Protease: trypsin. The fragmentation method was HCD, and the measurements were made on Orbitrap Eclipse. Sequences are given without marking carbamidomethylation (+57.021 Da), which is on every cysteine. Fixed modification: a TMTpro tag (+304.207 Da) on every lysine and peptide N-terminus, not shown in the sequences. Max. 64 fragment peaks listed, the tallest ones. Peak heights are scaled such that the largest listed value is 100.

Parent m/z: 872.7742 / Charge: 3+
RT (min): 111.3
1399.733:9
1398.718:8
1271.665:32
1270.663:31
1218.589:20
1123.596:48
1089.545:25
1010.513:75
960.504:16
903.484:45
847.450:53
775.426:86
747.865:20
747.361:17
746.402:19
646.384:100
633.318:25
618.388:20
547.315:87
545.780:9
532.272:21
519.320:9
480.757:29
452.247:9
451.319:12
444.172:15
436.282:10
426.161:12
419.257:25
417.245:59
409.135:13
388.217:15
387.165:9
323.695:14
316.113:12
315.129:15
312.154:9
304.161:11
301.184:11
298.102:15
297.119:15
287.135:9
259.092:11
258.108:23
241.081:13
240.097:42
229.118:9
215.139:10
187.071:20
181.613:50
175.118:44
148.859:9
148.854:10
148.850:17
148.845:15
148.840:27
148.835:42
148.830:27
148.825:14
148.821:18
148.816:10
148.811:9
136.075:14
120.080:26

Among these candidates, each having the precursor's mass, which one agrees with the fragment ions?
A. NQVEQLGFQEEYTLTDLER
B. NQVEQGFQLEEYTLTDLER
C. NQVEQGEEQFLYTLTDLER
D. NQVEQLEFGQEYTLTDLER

Option: C; peptide: NQVEQGEEQFLYTLTDLER.

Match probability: 99%
Matched peaks: 646.384 (b(3)), 547.315 (b(2)), 775.426 (b(4)), 1010.513 (y(8)), 417.245 (y(3)), 847.450 (y(7)), 1123.596 (y(9)), 903.484 (b(5)), 175.118 (y(1)), 240.097 (int(EQ-H2O)), 1271.665 (y(10) isotope), 1270.663 (y(10)), 120.080 (imm F), 419.257 (b(1)), 633.318 (y(5)), 1089.545 (b(7)), 258.108 (int(EQ)), 532.272 (y(4)), 1218.589 (b(8)), 618.388 (a(3)), 187.071 (int(GE)), 746.402 (y(6)), 960.504 (b(6)), 297.119 (int(EQG-H2O)), 444.172 (int(EQGE)), 315.129 (int(EQG)), 298.102 (int(GEE-H2O)), 136.075 (imm Y), 241.081 (int(EE-H2O)), 316.113 (int(GEE)), 259.092 (int(EE)), 304.161 (y(2)), 215.139 (int(TL)), 519.320 (a(2)), 229.118 (int(VE)), 287.135 (y(2)-NH3), 1399.733 (y(11) isotope), 1398.718 (y(11))